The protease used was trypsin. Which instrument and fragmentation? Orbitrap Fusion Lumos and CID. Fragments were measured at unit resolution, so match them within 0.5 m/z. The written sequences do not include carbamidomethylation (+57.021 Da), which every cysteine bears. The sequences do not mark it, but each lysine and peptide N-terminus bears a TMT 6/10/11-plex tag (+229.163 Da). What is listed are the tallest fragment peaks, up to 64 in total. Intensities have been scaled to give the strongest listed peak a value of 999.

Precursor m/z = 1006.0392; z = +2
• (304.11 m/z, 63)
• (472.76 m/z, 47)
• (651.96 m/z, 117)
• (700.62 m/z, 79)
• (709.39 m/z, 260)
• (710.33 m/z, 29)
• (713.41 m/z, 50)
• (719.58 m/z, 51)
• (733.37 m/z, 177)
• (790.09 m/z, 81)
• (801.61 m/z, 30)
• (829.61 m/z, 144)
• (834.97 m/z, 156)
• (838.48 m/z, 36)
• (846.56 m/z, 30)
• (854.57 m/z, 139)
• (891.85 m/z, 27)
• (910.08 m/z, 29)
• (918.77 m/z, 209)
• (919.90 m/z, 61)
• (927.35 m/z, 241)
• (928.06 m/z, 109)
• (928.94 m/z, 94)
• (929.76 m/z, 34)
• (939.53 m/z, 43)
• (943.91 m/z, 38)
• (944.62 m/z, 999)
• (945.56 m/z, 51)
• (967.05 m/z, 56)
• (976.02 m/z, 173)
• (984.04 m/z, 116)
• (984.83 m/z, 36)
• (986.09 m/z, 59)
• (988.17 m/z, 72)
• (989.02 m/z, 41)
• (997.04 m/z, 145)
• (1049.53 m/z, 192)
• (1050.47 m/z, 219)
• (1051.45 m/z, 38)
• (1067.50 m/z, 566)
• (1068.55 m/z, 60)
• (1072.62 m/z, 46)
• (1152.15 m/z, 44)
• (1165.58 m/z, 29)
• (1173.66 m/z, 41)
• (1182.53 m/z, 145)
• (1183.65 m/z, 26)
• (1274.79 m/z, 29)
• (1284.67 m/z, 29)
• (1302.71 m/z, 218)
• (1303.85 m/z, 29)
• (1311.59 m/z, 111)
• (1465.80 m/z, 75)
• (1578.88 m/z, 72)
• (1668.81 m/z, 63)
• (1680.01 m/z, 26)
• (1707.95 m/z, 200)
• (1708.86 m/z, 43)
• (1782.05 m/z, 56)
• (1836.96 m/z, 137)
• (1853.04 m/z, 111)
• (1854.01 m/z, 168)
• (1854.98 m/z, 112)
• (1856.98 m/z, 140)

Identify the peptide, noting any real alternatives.
LKEDQTEYLEER - very high

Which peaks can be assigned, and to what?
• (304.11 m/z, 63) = y2
• (472.76 m/z, 47) = n/a
• (651.96 m/z, 117) = b7++
• (700.62 m/z, 79) = b2
• (709.39 m/z, 260) = y5
• (710.33 m/z, 29) = y5 iso1
• (713.41 m/z, 50) = n/a
• (719.58 m/z, 51) = n/a
• (733.37 m/z, 177) = b8++
• (790.09 m/z, 81) = b9++
• (801.61 m/z, 30) = a3
• (829.61 m/z, 144) = b3
• (834.97 m/z, 156) = y11++
• (838.48 m/z, 36) = y6
• (846.56 m/z, 30) = n/a
• (854.57 m/z, 139) = b10++
• (891.85 m/z, 27) = n/a
• (910.08 m/z, 29) = n/a
• (918.77 m/z, 209) = n/a
• (919.90 m/z, 61) = n/a
• (927.35 m/z, 241) = n/a
• (928.06 m/z, 109) = n/a
• (928.94 m/z, 94) = n/a
• (929.76 m/z, 34) = n/a
• (939.53 m/z, 43) = y7
• (943.91 m/z, 38) = n/a
• (944.62 m/z, 999) = b4
• (945.56 m/z, 51) = b4 iso1
• (967.05 m/z, 56) = n/a
• (976.02 m/z, 173) = n/a
• (984.04 m/z, 116) = n/a
• (984.83 m/z, 36) = n/a
• (986.09 m/z, 59) = n/a
• (988.17 m/z, 72) = n/a
• (989.02 m/z, 41) = n/a
• (997.04 m/z, 145) = p-H2O++
• (1049.53 m/z, 192) = y8-H2O
• (1050.47 m/z, 219) = y8-NH3
• (1051.45 m/z, 38) = y8-NH3 iso1
• (1067.50 m/z, 566) = y8
• (1068.55 m/z, 60) = y8 iso1
• (1072.62 m/z, 46) = b5
• (1152.15 m/z, 44) = n/a
• (1165.58 m/z, 29) = y9-NH3
• (1173.66 m/z, 41) = b6
• (1182.53 m/z, 145) = y9
• (1183.65 m/z, 26) = y9 iso1
• (1274.79 m/z, 29) = a7
• (1284.67 m/z, 29) = b7-H2O
• (1302.71 m/z, 218) = b7
• (1303.85 m/z, 29) = b7 iso1
• (1311.59 m/z, 111) = y10
• (1465.80 m/z, 75) = b8
• (1578.88 m/z, 72) = b9
• (1668.81 m/z, 63) = y11
• (1680.01 m/z, 26) = a10
• (1707.95 m/z, 200) = b10
• (1708.86 m/z, 43) = b10 iso1
• (1782.05 m/z, 56) = n/a
• (1836.96 m/z, 137) = b11
• (1853.04 m/z, 111) = n/a
• (1854.01 m/z, 168) = n/a
• (1854.98 m/z, 112) = n/a
• (1856.98 m/z, 140) = n/a